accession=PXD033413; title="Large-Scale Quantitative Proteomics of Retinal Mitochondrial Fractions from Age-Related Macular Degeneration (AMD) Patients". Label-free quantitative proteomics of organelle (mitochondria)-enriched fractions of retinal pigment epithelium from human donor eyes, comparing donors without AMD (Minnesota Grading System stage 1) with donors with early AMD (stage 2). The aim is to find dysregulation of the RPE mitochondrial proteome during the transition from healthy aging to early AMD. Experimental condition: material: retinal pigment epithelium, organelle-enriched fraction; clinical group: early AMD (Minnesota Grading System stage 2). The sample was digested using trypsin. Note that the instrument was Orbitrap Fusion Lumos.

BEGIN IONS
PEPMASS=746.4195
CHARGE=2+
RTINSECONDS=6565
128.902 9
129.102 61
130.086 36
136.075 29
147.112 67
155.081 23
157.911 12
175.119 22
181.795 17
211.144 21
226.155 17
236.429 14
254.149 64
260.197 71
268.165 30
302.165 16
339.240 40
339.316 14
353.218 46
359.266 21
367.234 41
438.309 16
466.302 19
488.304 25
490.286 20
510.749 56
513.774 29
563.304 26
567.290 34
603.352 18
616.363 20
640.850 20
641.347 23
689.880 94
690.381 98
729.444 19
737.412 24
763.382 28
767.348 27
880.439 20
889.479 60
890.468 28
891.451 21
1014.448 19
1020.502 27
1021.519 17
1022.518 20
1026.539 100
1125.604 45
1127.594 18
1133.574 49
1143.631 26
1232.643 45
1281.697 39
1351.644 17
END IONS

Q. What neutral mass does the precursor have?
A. With 1.00728 as the proton mass, (m/z − 1.00728) × 2 = 1490.824 Da.

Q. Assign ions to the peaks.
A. 147.11 [y1], 260.20 [y2], 359.27 [y3], 488.30 [y4], 616.36 [y5], 729.44 [y6], 889.48 [y7], 1026.54 [y8], 513.77 [y8++], 1125.60 [y9], 563.30 [y9++], 1281.70 [y11], 641.35 [y11++], 689.88 [y12++], 211.14 [b2], 268.17 [b3], 367.23 [b4], 466.30 [b5], 603.35 [b6], 763.38 [b7], 1133.57 [b10], 567.29 [b10++], 1232.64 [b11], 129.10 [y1-H2O], 130.09 [y1-NH3], 339.24 [a4], 438.31 [a5], 737.41 [prec-H2O++], 155.08 [internal PG], 254.15 [internal PGV], 353.22 [internal PGVV], 690.38 [y12++ isotope]

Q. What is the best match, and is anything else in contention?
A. LPGVVHC(+57.02)LQEVLK
Chance of being right: 0.99

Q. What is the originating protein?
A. Retinol-binding protein 3 (RBP3, P10745), residues 326 to 338.

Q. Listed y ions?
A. y1, y2, y3, y4, y5, y6, y7, y8, y9, y11 and y12.